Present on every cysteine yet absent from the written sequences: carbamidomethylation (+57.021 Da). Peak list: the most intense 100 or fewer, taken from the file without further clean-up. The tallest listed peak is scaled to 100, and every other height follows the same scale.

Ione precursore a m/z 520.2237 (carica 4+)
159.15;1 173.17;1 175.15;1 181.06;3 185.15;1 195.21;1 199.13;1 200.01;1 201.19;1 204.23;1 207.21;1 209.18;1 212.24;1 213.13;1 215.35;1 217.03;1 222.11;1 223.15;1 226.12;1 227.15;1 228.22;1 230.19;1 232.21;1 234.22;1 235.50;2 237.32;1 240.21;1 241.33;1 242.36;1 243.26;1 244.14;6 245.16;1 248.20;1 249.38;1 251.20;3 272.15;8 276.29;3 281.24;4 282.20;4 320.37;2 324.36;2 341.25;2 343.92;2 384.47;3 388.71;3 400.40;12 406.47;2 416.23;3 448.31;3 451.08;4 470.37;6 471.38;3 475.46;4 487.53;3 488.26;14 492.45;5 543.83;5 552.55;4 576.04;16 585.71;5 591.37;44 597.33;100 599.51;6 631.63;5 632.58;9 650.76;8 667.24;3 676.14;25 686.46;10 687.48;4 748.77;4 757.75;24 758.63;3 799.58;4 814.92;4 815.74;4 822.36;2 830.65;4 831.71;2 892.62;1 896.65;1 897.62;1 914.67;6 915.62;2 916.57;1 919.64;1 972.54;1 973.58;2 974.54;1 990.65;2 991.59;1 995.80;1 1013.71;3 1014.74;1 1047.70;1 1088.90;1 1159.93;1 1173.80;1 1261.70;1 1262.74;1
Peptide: [+42.0106]-SCCDYSLHVDISEWHK [0.85]
Elemental formula: C89H128N24O30S2
Monoisotopic mass: 2076.8670 Da
Precursor mass error: -0.6 ppm
Matched intensity: 66%
Organism: Homo sapiens
Neutral mass: 2076.866 Da
Stretches of unproven order: W14-K16
Explained peaks: y3+ +WHK 470.37, y4+ +E 599.51, y5+ +S 686.46, y5++ 343.92, y6+ +I 799.58, y6++ 400.40, y7+ +D 914.67, y8+ +V 1013.71, y9++ +H 576.04, y10++ +L 632.58, y11++ +S 676.14, y12++ +Y 757.75, y13++ +D 814.92, y14+++ +C 597.33, y15+++ +C 650.76, y14-H2O+++ 591.37, b2-H2O+ 272.15, y5+ 13C 687.48, y7+ 13C 915.62, y8+ 13C 1014.74

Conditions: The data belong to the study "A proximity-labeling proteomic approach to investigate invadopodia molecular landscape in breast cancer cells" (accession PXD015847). The sample analysed here came from Homo sapiens. Recorded for this sample: strain: MDA-MB-231; material: cells; extract: avidin pulldown of biotinylated proteins. The sample was digested using trypsin. Tandem mass spectra were obtained on LTQ Orbitrap Velos. The fragment scans are low resolution (about ±0.5 m/z).